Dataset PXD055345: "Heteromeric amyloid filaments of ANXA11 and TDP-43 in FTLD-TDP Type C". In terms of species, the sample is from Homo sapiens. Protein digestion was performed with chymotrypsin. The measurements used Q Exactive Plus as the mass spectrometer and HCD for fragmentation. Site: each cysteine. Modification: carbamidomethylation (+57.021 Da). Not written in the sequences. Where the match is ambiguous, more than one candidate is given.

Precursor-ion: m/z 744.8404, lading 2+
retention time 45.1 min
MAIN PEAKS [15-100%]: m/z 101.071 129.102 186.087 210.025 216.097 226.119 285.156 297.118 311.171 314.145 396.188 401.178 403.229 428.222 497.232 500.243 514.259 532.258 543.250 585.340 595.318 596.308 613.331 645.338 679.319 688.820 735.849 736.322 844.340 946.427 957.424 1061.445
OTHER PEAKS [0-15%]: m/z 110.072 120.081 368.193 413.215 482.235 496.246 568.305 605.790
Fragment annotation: y4 at 532.26 | y5 at 645.34 | y8 at 946.43 | y9 at 1061.45 | b4 at 428.22 | b5 at 543.25 | b8 at 844.34 | b9 at 957.42 | b11^2+ at 605.79 | p-NH3^2+ at 736.32
Plausible peptides: {"RGVDDGEDIPREM": "high, 90%"}
PTMs: none
Elemental formula: C59H97N19O24S
Monoisotopic mass: 1487.6675 Da
Precursor error: -0.8 ppm
Explained intensity: 40%
Cleavages seen: 5 of 12
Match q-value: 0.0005
Observed mass: 1487.666 Da
Termini: one end was not made by the enzyme